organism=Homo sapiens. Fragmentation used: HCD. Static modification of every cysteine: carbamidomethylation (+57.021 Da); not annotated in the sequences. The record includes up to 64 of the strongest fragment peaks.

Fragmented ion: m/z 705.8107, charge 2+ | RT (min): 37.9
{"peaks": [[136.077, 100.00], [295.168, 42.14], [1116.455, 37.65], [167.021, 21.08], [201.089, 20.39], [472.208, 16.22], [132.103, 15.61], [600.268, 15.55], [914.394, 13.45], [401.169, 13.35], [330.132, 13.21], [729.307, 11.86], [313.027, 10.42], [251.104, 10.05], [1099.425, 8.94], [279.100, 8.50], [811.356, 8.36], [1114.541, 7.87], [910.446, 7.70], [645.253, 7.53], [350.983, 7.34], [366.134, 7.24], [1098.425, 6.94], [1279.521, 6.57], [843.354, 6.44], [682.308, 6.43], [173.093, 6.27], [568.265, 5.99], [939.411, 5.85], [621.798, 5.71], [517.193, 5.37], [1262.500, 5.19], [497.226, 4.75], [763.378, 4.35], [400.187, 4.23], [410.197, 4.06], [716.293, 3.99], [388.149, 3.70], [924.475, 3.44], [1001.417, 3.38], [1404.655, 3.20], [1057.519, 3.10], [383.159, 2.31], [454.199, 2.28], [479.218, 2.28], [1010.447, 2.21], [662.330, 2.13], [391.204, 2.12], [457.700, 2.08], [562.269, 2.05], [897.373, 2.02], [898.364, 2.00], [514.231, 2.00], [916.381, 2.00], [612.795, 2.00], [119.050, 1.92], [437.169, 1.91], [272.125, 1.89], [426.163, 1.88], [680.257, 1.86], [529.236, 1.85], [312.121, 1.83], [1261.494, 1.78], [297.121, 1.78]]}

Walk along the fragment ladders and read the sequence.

Neutral mass 1409.607 Da (precursor m/z 705.8107, 2+).

y ladder from the C-terminus, baseline water + proton = 19.018:
y1 132.103: +113.085 = L/I
y2 295.168: +163.065 = Y
y3 410.197: +115.029 = D
y4 497.226: +87.029 = S
y5 568.265: +71.039 = A
y6 682.308: +114.043 = N
y7 811.356: +129.048 = E
y8 939.411: +128.055 = Q
y9 1010.447: +71.036 = A
Delta mass, final y ion to intact peptide (MH+): 400.17 = an unread stretch

b ions in order from the N-terminus, measured from a proton (1.007):
b2 201.089: +200.082 = a gap that may be A + E (this step gives no order)
b3 330.132: +129.043 = E
b4 401.169: +71.037 = A
b5 472.208: +71.039 = A
b6 600.268: +128.060 = Q
b7 729.307: +129.039 = E
b8 843.354: +114.047 = N
b9 914.394: +71.040 = A
b10 1001.417: +87.023 = S
b11 1116.455: +115.038 = D
b12 1279.521: +163.066 = Y
Going from the last b ion to the whole peptide (MH+ minus water): 113.08 = L/I

That gives <gap 200.082>EAAQENASDYL; these steps do not settle the rest. Leu and Ile weigh the same, so both are written L.

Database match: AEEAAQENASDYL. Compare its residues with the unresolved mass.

AE weighs 200.080, for the gap of 200.082.
Peptide mass: 1409.595 Da (calculated).

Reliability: confident, 99%
Explained peaks: y1 (132.103), immonium Y (136.077), a2 (173.093), b2 (201.089), int. DY-CO (251.104), int. EAA (272.125), int. DY (279.100), y2 (295.168), b3-H2O (312.121), b3 (330.132), int. SDY (366.134), b4-H2O (383.159), int. NASD (388.149), int. EAAQ (400.187), b4 (401.169), y3 (410.197), int. ASDY (437.169), b5-H2O (454.199), b5 (472.208), y4-H2O (479.218), y4 (497.226), y5 (568.265), b6 (600.268), y6 (682.308), b7 (729.307), y7 (811.356), b8 (843.354), b9-NH3 (897.373), b9 (914.394), y8 (939.411), b10 (1001.417), y9 (1010.447), b11-NH3 (1099.425), b11 (1116.455), b12-H2O (1261.494), b12-NH3 (1262.500), b12 (1279.521)